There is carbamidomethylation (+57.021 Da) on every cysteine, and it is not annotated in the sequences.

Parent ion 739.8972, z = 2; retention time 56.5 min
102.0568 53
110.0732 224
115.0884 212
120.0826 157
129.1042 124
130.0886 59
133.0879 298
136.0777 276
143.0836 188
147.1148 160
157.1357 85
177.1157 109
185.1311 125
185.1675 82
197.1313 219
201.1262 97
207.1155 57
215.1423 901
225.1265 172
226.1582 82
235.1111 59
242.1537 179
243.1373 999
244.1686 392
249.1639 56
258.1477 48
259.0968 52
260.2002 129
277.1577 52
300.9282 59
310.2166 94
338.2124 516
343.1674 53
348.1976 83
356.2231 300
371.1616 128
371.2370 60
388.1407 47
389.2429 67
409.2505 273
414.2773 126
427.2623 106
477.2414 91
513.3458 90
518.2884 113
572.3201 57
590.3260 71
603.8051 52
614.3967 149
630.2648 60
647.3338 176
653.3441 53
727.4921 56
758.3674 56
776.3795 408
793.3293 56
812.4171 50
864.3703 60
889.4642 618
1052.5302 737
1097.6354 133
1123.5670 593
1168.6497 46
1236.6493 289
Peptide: ELLAYLEEEEIK (prob. 99%)
Theoretical neutral mass: 1477.7552 Da; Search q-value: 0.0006; Organism: Brochothrix thermosphacta; Precursor neutral mass: 1477.780 Da; Stretches of unproven order: E1-L2
Identified fragments: 102.0568 = a1, 129.1042 = y1-18, 130.0886 = y1-17, 136.0777 = imm Y, 147.1148 = y1, 157.1357 = LA-28 internal, 185.1311 = LA internal, 207.1155 = AY-28 internal, 215.1423 = a2, 225.1265 = b2-18, 235.1111 = AY internal, 243.1373 = b2, 249.1639 = YL-28 internal, 259.0968 = EE internal, 260.2002 = y2, 277.1577 = YL internal, 338.2124 = b3-18, 348.1976 = LAY internal, 356.2231 = b3, 371.2370 = y3-18, 388.1407 = EEE internal, 389.2429 = y3, 409.2505 = b4-18, 427.2623 = b4, 477.2414 = AYLE internal, 518.2884 = y4, 572.3201 = b5-18, 590.3260 = b5, 647.3338 = y5, 758.3674 = y6-18, 776.3795 = y6, 889.4642 = y7, 1052.5302 = y8, 1123.5670 = y9, 1236.6493 = y10

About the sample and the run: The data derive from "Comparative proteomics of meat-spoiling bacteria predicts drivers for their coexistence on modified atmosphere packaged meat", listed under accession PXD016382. The sample: material: bacterial cells; medium: meat simulation medium; time: exponential growth phase. Proteins were cut into peptides with trypsin. Mass spectrometer Q Exactive HF-X, fragmentation HCD.